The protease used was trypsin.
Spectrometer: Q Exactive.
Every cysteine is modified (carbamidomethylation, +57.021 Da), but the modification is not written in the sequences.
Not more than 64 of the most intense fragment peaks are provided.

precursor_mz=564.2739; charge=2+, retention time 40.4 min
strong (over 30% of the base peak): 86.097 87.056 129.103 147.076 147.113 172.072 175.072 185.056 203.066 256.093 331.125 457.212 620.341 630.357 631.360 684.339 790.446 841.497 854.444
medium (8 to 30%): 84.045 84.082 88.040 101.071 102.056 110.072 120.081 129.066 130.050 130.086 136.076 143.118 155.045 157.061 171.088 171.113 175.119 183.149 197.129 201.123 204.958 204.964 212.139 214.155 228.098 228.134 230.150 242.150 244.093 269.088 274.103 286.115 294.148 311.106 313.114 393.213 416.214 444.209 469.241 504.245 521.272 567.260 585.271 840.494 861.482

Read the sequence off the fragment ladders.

Neutral mass 1126.533 Da (precursor m/z 564.2739, 2+).

y series, reading in from the C-terminus, initial value water plus a proton (19.018):
y1 147.113: +128.095 = K
y2 294.148: +147.035 = M(+15.99)
y3 457.212: +163.064 = Y
y4 585.271: +128.059 = Q
y5 684.339: +99.068 = V
y7 854.444: +170.105 = a mass that would fit A + V, or G + L/I
Last y ion to MH+: 273.10 = a mass that would fit C(+57.02) + L/I, or S + W

Reading the b ions from the N-terminus, with a proton (1.007) as the start:
b2 203.066: +202.059 = a mass that would fit A + M, or D + S
b3 274.103: +71.037 = A
b4 331.125: +57.022 = G
b5 444.209: +113.084 = L/I

So far the sequence reads {202.059}AGLVQYM[Oxidation]K, with masses in place of the unread parts. Read L as L or I.

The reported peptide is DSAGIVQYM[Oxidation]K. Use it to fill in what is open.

202.059 Da is DS, whose residues add up to 202.059.
Calculated mass 1126.533 Da; observed 1126.533 Da.

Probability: 99%
Fragment ions:
m/z 147.113: y1
m/z 294.148: y2
m/z 457.212: y3
m/z 585.271: y4
m/z 684.339: y5
m/z 854.444: y7
m/z 203.066: b2
m/z 274.103: b3
m/z 331.125: b4
m/z 444.209: b5
m/z 129.103: y1-H2O
m/z 130.086: y1-NH3
m/z 230.150: y2-CH4SO
m/z 393.213: y3-CH4SO
m/z 521.272: y4-CH4SO
m/z 567.260: y4-H2O
m/z 620.341: y5-CH4SO
m/z 790.446: y7-CH4SO
m/z 861.482: y8-CH4SO
m/z 185.056: b2-H2O
m/z 256.093: b3-H2O
m/z 313.114: b4-H2O
m/z 88.040: a1
m/z 175.072: a2
m/z 416.214: a5
m/z 129.066: int AG
m/z 143.118: int GI-CO
m/z 171.113: int GI
m/z 228.134: int VQ
m/z 242.150: int AGI
m/z 311.106: int YM[Oxidation]
m/z 84.045: immonium Q-NH3
m/z 84.082: immonium K-NH3
m/z 86.097: immonium L/I
m/z 101.071: immonium Q
m/z 136.076: immonium Y